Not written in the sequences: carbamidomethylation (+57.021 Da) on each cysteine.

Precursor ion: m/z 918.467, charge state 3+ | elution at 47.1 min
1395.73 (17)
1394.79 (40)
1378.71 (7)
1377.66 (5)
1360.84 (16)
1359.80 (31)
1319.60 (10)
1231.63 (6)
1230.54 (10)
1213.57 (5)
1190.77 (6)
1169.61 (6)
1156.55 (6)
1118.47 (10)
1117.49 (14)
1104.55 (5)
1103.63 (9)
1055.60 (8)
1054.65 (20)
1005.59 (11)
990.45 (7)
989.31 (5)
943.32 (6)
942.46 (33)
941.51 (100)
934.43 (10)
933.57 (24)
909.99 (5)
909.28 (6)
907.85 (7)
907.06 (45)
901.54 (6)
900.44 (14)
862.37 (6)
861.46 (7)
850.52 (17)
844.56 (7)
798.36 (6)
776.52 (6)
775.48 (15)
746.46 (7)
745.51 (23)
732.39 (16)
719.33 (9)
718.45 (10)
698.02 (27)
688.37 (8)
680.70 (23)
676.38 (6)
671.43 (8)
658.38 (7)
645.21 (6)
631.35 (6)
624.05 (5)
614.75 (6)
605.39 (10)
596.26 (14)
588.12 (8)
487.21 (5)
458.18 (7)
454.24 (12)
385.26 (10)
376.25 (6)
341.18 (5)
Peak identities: {"631.35": "y6", "688.37": "y7 +G", "745.51": "y8 +G", "941.51": "y10 +PV", "1054.65": "y11 +L", "1169.61": "y12 +D", "1394.79": "y14 +PQ", "698.02": "y14++", "385.26": "b3 +RLD", "676.38": "b6 +GPH", "775.48": "b7 +V", "933.57": "b9 +SA", "624.05": "b12++ +PDT", "1359.80": "b13 +L", "680.70": "b13++", "454.24": "b13+++", "850.52": "b16++ +PQD", "907.06": "b17++ +L", "605.39": "b17+++", "658.38": "b6-H2O", "671.43": "b13-H2O++ or y7-NH3", "746.46": "y8 M+1", "776.52": "b7 M+1", "934.43": "b9 M+1", "942.46": "y10 M+1", "1055.60": "y11 M+1", "1360.84": "b13 M+1", "1395.73": "y14 M+1"}
Match: RLDGPHVSAPDTLPQDLPVGGPGCAAR [firm, 99%]
Mods: only the fixed ones
Molecular formula: C117H189N37O38S
Calculated monoisotopic mass: 2752.3715 Da
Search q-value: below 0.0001
Order taken from the database: R1-D3, G4-H6, S8-A9, P10-T12, P14-Q15, P18-V19, P22-R27

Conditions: This sample is of Cutibacterium granulosum DSM 20700 origin. Enzymatic digestion was performed using trypsin. The spectra come from Orbitrap Fusion Lumos, and fragmentation was by CID. Fragment masses are of low resolution, good to about 0.5 m/z.